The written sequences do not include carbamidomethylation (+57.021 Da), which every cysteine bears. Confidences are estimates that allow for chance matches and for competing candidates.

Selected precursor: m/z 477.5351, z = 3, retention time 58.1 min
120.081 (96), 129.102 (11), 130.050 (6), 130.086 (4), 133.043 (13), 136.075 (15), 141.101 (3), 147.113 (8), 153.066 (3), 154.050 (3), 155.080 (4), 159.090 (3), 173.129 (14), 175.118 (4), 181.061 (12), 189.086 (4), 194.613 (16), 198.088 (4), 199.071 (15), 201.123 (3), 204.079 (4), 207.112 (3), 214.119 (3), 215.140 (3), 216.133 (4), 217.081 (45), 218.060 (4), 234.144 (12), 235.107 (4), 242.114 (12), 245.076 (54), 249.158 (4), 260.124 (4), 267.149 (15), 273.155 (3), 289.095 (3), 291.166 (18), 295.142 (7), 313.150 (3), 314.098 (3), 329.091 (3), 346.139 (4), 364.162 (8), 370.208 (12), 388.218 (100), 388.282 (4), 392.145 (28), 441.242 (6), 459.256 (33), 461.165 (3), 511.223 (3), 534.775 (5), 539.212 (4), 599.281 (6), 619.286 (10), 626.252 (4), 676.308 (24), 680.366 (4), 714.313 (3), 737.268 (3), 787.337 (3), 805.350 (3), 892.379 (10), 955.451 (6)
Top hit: DEFFSEGCAPGSK
Certainty: almost certain, 99%
Theoretical neutral mass: 1429.5820 Da; Matched intensity: 78%; Cleavages seen: 11 of 12; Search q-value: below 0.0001; From protein: Serotransferrin (TF, P02787); Measured neutral mass: 1429.583 Da; Order not fixed by the main ion series: D1-E2
Peak assignments:
147.113	y1
234.144	y2
291.166	y3
388.218	y4
194.613	y4²⁺
459.256	y5
619.286	y6
676.308	y7
805.350	y8
892.379	y9
245.076	b2
392.145	b3
539.212	b4
129.102	y1-H2O
130.086	y1-NH3
216.133	y2-H2O
273.155	y3-H2O
370.208	y4-H2O
441.242	y5-H2O
787.337	y8-H2O
511.223	y10-H2O²⁺
217.081	a2
155.080	int PG
207.112	int FS-CO
218.060	int GC
235.107	int FS
242.114	int PGS
267.149	int FF-CO
289.095	int GCA
295.142	int FF
313.150	int APGS
120.081	immonium F
133.043	immonium C(cam)

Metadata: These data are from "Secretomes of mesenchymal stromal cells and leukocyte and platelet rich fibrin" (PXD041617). The sample was obtained from Homo sapiens. Sample details: material: L-PRF conditioned medium; extract: conditioned medium, 3 kDa ultrafiltration. Digestion protease: trypsin. Which instrument and fragmentation? LTQ Orbitrap Elite and HCD.